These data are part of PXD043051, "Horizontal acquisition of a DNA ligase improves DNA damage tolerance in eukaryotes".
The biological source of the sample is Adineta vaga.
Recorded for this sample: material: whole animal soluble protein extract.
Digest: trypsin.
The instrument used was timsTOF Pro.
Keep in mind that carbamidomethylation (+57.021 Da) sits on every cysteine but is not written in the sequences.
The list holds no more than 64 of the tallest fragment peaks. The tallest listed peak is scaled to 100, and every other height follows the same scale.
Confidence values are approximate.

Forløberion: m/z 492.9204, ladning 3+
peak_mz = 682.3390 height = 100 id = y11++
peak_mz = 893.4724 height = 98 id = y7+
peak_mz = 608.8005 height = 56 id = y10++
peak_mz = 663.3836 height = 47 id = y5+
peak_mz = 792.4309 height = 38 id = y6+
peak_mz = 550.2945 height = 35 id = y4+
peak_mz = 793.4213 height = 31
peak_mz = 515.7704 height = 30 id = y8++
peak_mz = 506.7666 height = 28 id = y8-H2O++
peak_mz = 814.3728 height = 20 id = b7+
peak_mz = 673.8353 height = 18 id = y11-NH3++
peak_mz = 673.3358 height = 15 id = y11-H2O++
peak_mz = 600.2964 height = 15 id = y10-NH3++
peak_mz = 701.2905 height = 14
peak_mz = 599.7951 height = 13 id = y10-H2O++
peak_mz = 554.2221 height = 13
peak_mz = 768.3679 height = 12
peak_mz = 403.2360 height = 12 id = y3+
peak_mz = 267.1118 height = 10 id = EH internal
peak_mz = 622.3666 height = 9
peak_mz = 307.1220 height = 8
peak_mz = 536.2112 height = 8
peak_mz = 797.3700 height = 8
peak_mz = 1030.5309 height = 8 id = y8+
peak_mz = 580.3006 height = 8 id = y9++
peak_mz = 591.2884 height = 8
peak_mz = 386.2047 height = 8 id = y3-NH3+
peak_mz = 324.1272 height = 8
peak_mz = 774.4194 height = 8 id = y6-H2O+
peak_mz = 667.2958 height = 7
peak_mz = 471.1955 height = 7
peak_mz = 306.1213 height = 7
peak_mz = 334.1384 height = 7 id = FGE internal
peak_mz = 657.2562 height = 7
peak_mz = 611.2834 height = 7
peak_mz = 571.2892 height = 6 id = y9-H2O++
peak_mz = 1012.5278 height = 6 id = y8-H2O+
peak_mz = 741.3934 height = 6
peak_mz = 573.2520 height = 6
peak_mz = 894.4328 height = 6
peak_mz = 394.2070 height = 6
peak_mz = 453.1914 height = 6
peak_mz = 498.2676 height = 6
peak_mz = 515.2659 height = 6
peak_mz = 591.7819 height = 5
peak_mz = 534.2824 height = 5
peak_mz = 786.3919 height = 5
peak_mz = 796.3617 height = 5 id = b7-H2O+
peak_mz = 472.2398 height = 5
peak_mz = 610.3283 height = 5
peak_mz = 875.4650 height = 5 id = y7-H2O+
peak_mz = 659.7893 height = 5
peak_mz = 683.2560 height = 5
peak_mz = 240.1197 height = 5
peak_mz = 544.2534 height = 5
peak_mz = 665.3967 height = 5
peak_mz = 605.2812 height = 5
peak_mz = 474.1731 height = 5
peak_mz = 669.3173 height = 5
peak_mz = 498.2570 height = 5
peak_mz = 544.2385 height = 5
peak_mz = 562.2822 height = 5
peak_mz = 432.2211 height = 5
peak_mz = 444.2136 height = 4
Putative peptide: LFGEHTELFIDR [almost certain, 99%]
Modifications: none
Chemical formula: C68H101N17O20
Calculated monoisotopic mass: 1475.7409 Da
Error: -1.0 ppm
Explained intensity: 68%
Order taken from the database: I10-R12